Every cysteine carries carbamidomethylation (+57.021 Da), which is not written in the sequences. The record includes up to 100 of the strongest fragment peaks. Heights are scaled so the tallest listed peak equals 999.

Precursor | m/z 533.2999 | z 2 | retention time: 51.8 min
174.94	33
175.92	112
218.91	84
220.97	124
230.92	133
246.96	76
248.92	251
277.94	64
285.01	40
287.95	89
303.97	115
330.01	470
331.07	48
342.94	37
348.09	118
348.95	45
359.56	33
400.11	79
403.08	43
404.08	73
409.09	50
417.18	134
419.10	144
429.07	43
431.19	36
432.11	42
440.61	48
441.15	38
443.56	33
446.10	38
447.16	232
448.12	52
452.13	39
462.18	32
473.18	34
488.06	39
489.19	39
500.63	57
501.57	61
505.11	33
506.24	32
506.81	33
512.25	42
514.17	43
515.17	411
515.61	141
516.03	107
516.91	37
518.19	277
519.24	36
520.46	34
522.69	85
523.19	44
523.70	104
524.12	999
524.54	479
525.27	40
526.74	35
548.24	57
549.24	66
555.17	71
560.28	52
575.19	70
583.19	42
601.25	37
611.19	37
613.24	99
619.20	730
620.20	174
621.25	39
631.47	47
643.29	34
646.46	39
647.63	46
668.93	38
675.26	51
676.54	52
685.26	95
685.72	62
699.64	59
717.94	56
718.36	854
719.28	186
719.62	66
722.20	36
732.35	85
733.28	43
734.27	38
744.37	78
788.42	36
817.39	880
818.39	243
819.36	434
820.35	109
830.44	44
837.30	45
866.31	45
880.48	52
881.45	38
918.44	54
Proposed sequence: FTVVTTLER (99%)
Modified residues: none
Chemical formula: C48H80N12O15
Calculated monoisotopic mass: 1064.5866 Da
Precursor mass error: -1.3 ppm
Bonds covered: 8 of 8
Assignments: 174.94 (y1); 220.97 (a2); 248.92 (b2); 303.97 (y2); 330.01 (b3-H2O); 348.09 (b3); 417.18 (y3); 447.16 (b4); 448.12 (b4 isotope); 518.19 (y4); 519.24 (y4 isotope); 524.12 (parent-H2O++); 548.24 (b5); 601.25 (y5-H2O); 619.20 (y5); 620.20 (y5 isotope); 718.36 (y6); 719.28 (y6 isotope); 744.37 (b7-H2O); 817.39 (y7); 818.39 (y7 isotope); 918.44 (y8)

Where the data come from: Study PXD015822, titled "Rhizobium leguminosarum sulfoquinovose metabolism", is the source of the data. Organism of origin: Rhizobium cf. leguminosarum. Conditions of this sample: material: whole cell lysate; treatment: sulfoquinovose. The digest was prepared with trypsin. Peptides were fragmented with CID and the spectra were recorded on LTQ Orbitrap Elite. Fragment tolerance: 0.5 m/z.